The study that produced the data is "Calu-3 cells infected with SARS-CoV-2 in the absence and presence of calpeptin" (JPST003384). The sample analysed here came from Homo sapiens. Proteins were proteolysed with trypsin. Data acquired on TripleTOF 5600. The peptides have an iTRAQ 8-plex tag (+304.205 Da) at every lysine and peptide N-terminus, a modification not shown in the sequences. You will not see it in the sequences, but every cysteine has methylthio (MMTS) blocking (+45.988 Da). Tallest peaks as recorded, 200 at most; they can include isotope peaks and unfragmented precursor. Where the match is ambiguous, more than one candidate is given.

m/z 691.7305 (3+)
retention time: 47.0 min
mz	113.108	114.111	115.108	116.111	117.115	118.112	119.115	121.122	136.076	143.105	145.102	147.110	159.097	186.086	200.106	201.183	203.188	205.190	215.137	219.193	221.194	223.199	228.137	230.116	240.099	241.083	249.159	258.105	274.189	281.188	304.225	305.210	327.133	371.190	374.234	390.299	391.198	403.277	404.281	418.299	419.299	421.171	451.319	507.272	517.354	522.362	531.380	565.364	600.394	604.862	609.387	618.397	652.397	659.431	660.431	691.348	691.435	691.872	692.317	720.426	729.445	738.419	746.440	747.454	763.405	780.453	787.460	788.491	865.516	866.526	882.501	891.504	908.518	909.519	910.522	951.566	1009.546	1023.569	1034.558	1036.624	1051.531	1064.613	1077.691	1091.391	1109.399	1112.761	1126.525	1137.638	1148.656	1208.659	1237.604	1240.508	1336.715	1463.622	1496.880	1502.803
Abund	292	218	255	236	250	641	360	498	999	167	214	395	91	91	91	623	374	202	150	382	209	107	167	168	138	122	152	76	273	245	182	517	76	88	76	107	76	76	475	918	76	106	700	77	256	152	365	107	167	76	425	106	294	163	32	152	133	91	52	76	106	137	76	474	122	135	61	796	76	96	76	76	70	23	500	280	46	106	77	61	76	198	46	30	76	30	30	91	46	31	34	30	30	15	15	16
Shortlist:
#1 ILQEYITQQSNK [firm]
PTMs: only the fixed ones
Molecular formula: C78[13C]14H153N23[15N]2O28
Mass error: -1.5 ppm
Matched intensity: 45%
Bond coverage: 11 of 11
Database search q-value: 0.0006
Precursor neutral mass: 2072.170 Da
Assigned peaks: 451.319 [y1] | 565.364 [y2] | 652.397 [y3] | 780.453 [y4] | 908.518 [y5] | 1009.546 [y6] | 418.299 [b1] | 531.380 [b2] | 659.431 [b3] | 788.491 [b4] | 951.566 [b5] | 1064.613 [b6] | 763.405 [y10-17^2] | 1148.656 [b7-17] | 390.299 [a1] | 371.190 [internal-LQE] | 421.171 [internal-QEY] | 136.076 [imm Y] | 113.108 [reporter ion] | 114.111 [reporter ion] | 115.108 [reporter ion] | 116.111 [reporter ion] | 117.115 [reporter ion] | 118.112 [reporter ion] | 119.115 [reporter ion] | 121.122 [reporter ion] | 419.299 [b1 isotope] | 660.431 [b3 isotope] | 909.519 [y5 isotope]